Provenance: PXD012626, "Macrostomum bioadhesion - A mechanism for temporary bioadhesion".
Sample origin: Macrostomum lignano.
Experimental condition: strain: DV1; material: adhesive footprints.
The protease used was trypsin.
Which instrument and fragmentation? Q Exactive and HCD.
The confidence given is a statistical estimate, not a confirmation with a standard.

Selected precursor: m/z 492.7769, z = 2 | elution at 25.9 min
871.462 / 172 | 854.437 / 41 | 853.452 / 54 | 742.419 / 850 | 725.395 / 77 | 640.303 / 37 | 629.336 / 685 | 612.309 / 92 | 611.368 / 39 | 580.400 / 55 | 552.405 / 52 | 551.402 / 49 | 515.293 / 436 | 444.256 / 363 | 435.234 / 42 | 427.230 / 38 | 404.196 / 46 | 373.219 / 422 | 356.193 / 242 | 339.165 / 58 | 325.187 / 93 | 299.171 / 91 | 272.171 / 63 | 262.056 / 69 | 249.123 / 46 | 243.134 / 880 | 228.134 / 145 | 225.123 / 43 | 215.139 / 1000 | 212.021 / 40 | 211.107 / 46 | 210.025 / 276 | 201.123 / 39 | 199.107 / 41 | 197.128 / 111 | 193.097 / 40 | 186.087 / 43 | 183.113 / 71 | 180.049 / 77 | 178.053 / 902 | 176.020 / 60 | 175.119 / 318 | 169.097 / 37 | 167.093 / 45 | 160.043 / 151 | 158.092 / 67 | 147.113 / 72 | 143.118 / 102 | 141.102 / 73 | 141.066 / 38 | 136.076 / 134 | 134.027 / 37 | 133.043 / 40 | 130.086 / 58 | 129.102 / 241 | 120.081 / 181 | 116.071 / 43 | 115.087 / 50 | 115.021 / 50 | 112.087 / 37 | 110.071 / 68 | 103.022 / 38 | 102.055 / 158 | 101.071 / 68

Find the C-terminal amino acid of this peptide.
R, that is, arginine.

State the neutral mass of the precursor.
983.539 Da, obtained as 2 × (m/z − 1.00728).

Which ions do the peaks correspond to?
102.06 is immonium E, 112.09 is immonium R-NH3, 141.10 is internal AP-CO, 158.09 is y1-NH3, 169.10 is internal AP, 175.12 is y1, 186.09 is internal NA, 199.11 is internal PT, 215.14 is a2, 225.12 is b2-H2O, 228.13 is internal LN, 243.13 is b2, 299.17 is internal LNA, 356.19 is y3-NH3, 373.22 is y3, 427.23 is y4-NH3, 444.26 is y4, 515.29 is y5, 612.31 is y6-NH3, 629.34 is y6, 725.40 is y7-NH3, 742.42 is y7, 853.45 is y8-H2O, 854.44 is y8-NH3, 871.46 is y8

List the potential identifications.
LELNAAPTR, 99%

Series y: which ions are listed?
y1, y3, y4, y5, y6, y7 and y8.

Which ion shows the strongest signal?
Ion: a2. m/z: 215.139. Corresponds to the first 2 residues (LE), charge 1+, minus CO.